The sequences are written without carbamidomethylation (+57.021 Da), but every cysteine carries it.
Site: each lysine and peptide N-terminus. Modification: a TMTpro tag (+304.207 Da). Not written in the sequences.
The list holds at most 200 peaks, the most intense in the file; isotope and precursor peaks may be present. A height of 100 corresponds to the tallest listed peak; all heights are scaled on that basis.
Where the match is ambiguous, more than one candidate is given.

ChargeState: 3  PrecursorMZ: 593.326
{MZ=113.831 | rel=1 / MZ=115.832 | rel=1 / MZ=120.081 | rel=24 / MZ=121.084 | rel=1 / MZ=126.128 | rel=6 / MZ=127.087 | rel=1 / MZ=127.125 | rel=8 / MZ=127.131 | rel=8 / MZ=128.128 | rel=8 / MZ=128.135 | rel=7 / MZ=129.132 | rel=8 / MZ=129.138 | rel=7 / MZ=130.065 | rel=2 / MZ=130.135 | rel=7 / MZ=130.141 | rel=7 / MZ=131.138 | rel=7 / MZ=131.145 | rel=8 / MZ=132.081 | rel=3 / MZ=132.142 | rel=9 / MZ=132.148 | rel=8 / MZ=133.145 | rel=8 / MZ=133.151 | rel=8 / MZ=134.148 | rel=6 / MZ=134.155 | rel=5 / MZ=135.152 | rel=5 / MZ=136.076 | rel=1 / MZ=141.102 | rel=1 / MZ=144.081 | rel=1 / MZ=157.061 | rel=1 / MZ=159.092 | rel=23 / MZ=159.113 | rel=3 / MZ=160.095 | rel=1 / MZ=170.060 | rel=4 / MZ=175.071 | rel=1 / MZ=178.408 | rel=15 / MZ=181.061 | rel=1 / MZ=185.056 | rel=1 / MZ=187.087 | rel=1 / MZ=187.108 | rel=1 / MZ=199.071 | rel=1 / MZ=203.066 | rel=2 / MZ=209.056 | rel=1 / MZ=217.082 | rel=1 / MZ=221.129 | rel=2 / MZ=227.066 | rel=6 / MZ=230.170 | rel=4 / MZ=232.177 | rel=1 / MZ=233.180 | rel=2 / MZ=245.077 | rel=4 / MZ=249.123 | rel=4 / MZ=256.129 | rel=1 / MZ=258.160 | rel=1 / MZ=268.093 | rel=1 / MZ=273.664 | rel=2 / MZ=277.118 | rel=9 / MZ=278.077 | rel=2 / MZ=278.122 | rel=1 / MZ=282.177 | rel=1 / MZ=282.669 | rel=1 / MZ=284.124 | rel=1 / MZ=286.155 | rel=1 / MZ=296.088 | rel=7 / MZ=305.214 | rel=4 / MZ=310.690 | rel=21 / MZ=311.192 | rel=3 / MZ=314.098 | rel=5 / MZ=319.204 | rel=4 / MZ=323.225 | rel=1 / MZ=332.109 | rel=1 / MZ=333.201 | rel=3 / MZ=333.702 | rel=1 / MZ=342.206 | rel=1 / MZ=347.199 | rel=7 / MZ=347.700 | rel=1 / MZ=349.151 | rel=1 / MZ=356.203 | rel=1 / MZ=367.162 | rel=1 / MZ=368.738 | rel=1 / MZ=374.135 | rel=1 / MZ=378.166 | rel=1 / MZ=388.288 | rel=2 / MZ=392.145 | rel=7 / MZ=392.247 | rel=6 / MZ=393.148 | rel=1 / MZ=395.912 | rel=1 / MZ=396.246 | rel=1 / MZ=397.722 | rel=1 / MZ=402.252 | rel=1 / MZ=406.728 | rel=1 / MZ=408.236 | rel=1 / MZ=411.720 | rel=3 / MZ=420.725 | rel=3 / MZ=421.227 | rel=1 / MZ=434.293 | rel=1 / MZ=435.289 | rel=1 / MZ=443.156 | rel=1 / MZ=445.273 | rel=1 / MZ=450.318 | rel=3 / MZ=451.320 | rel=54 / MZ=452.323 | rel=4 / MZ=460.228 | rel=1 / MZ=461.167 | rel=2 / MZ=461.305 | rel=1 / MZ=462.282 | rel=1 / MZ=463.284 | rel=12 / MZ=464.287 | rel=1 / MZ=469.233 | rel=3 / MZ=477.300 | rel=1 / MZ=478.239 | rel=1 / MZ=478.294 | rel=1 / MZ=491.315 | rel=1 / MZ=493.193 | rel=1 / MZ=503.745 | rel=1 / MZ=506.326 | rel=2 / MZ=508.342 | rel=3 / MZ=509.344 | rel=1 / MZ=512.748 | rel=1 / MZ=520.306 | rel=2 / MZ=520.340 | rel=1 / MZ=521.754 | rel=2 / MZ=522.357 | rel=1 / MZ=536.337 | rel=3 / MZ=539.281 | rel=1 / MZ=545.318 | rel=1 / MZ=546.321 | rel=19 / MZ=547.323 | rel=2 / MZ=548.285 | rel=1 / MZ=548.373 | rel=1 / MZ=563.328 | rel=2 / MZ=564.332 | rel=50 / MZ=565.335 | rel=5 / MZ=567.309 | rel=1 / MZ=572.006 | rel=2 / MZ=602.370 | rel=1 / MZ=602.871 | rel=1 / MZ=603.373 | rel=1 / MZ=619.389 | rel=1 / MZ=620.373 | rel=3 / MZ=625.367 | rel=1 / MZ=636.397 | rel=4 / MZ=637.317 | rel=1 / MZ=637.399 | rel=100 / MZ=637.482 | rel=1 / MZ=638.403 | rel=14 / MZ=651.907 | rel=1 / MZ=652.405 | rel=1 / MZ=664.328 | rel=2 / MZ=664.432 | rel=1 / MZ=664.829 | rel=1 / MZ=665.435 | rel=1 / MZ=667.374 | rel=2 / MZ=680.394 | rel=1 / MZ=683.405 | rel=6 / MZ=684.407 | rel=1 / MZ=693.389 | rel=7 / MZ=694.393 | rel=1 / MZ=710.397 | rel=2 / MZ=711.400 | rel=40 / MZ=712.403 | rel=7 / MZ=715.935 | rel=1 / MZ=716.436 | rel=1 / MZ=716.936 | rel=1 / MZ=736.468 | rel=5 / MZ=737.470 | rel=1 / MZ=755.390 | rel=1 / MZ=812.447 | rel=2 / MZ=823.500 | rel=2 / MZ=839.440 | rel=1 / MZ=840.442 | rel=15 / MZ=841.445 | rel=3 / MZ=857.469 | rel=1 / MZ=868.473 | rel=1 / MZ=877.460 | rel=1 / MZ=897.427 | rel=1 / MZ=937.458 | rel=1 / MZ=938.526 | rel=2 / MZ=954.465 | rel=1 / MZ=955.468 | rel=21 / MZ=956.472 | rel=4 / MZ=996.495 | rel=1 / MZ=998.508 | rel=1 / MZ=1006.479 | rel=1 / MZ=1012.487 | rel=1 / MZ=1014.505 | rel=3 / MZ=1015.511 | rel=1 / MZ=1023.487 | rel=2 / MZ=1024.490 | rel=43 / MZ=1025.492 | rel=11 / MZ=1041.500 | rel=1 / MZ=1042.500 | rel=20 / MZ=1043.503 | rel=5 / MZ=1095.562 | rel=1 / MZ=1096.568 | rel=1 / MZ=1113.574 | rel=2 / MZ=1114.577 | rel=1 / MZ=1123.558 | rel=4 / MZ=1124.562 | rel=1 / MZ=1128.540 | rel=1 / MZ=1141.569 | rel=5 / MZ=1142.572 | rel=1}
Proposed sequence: SATFEDSVWK
Confidence: near certain
Modified residues: only the fixed ones | Calculated monoisotopic mass: 1776.9543 Da | Intensity explained: 84% | Residues whose order the peaks leave open: none
Assigned peaks: 451.320 y(1); 637.399 y(2); 319.204 y(2)(2+); 736.468 y(3); 368.738 y(3)(2+); 823.500 y(4); 938.526 y(5); 392.247 b(1); 463.284 b(2); 564.332 b(3); 711.400 b(4); 840.442 b(5); 955.468 b(6); 1042.500 b(7); 1141.569 b(8); 434.293 y(1)-17; 619.389 y(2)-18; 620.373 y(2)-17; 310.690 y(2)-17(2+); 445.273 b(2)-18; 546.321 b(3)-18; 693.389 b(4)-18; 937.458 b(6)-18; 1024.490 b(7)-18; 1123.558 b(8)-18; 435.289 a(2); 536.337 a(3); 683.405 a(4); 812.447 a(5); 1014.505 a(7); 1113.574 a(8); 159.113 int SV-28; 175.071 int DS-28; 185.056 int DS-18; 187.108 int SV; 203.066 int DS; 217.082 int ED-28; 221.129 int TF-28; 227.066 int ED-18; 245.077 int ED; 249.123 int TF; 258.160 int VW-28; 277.118 int FE; 286.155 int VW; 314.098 int EDS-18; 332.109 int EDS; 374.135 int FED-18; 378.166 int TFE; 392.145 int FED; 493.193 int TFED; 120.081 imm F; 159.092 imm W; 305.214 tag ion; 126.128 reporter; 127.125 reporter; 127.131 reporter; 128.128 reporter; 128.135 reporter; 129.132 reporter; 129.138 reporter; 130.135 reporter; 130.141 reporter; 131.138 reporter; 131.145 reporter; 132.142 reporter; 132.148 reporter; 133.145 reporter; 133.151 reporter; 134.148 reporter; 134.155 reporter; 135.152 reporter; 121.084 imm F+i; 160.095 imm W+i; 278.122 int FE+i; 311.192 y(2)-17(2+)+i; 393.148 int FED+i; 452.323 y(1)+i; 464.287 b(2)+i; 547.323 b(3)-18+i; 565.335 b(3)+i; 638.403 y(2)+i; 684.407 a(4)+i; 694.393 b(4)-18+i; 712.403 b(4)+i; 737.470 y(3)+i; 841.445 b(5)+i; 956.472 b(6)+i; 1015.511 a(7)+i; 1025.492 b(7)-18+i; 1043.503 b(7)+i; 1114.577 a(8)+i; 1124.562 b(8)-18+i; 1142.572 b(8)+i

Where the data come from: In terms of species, the sample is from Homo sapiens. Sample conditions: strain: HCT116; material: cell lysate; extract: soluble fraction after 48-58 °C heat gradient; multiplexed treatments: water control, O-acetyl-ADP-ribose, ADP-ribose, nicotinamide, NAD, AMP (1 mM each). Proteins were proteolysed with trypsin. The mass spectrometer used was Orbitrap Fusion Lumos, with HCD as the fragmentation method.